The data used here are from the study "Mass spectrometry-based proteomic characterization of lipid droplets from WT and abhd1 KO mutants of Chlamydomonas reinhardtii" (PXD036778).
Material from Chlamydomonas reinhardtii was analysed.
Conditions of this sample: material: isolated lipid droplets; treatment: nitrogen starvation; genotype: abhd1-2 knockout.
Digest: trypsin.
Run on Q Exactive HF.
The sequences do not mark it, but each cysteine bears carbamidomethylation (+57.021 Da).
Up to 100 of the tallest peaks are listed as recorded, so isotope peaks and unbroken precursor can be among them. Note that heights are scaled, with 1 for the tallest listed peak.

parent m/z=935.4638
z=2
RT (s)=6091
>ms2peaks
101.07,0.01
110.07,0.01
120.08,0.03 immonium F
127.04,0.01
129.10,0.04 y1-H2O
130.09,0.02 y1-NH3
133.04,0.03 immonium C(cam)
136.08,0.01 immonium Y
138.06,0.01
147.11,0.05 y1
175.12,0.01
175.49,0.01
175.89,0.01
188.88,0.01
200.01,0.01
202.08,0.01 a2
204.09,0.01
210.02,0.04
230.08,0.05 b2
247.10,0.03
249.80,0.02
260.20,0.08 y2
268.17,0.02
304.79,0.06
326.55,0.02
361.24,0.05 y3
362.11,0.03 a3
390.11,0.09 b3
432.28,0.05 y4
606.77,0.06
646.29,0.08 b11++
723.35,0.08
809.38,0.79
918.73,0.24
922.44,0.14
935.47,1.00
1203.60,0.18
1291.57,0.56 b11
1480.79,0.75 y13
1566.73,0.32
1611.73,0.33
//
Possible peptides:
#1 DNCPTYLREAAFATLK	strong
Modified residues: only the fixed ones
Chemical formula: C82H128N22O26S
Theoretical neutral mass: 1868.9091 Da
Precursor mass error: +2.1 ppm
Bonds covered: 7 of 15
Residues whose order the peaks leave open: D1-N2, P4-A11